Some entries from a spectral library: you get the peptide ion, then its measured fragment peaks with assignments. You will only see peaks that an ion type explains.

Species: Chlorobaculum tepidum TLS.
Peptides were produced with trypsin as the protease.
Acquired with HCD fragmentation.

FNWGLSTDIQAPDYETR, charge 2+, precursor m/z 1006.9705
201.123   29 = int LS
229.119   16 = int DI
244.108   20 = b2-H2O
262.118   56 = b2
276.166   44 = y2
301.129   20 = int NW
405.209   19 = y3
488.193   24 = b4-NH3
568.273   100 = y4
780.352   86 = y6
851.389   68 = y7
979.448   58 = y8
1092.531   69 = y9
1207.558   42 = y10
1308.607   65 = y11
1395.637   84 = y12
1565.747   53 = y14
Probability correct: 0.99

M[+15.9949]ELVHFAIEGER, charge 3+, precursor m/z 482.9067
249.089   20 = a2
326.171   25 = b3-CH4SO
344.157   22 = y3-NH3
361.184   61 = y3
390.169   22 = b3
425.240   30 = b4-CH4SO
472.211   33 = y4-H2O
479.742   53 = y8^2
489.242   20 = b4
490.226   85 = y4
562.299   34 = b5-CH4SO
603.310   83 = y5
674.347   100 = y6
821.414   98 = y7
Probability correct: 0.99

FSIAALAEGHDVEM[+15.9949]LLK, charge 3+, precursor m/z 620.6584
185.128   47 = int IA
201.123   27 = int SI
207.112   100 = a2
217.097   34 = b2-H2O
235.107   70 = b2
256.165   60 = int IAA
260.196   25 = y2
272.160   31 = int SIA
327.202   15 = int AALA
330.180   23 = b3-H2O
343.196   17 = int SIAA
348.191   18 = b3
520.316   19 = y4
593.793   15 = y10^2
597.310   21 = y11-CH4SO^2
629.311   41 = y11^2
653.854   17 = y12-CH4SO^2
654.355   24 = y12-CH4SO^2 isotope
685.852   23 = y12^2
689.374   22 = y13-CH4SO^2
721.372   46 = y13^2
724.891   37 = y14-CH4SO^2
756.888   64 = y14^2
781.435   15 = y15-CH4SO^2
799.453   18 = y7-CH4SO
813.432   28 = y15^2
856.946   18 = y16^2
863.453   19 = y7
993.536   20 = y9-CH4SO
1057.533   47 = y9
1122.578   18 = y10-CH4SO
1186.578   24 = y10
1193.616   23 = y11-CH4SO
1257.612   35 = y11
Probability correct: 0.99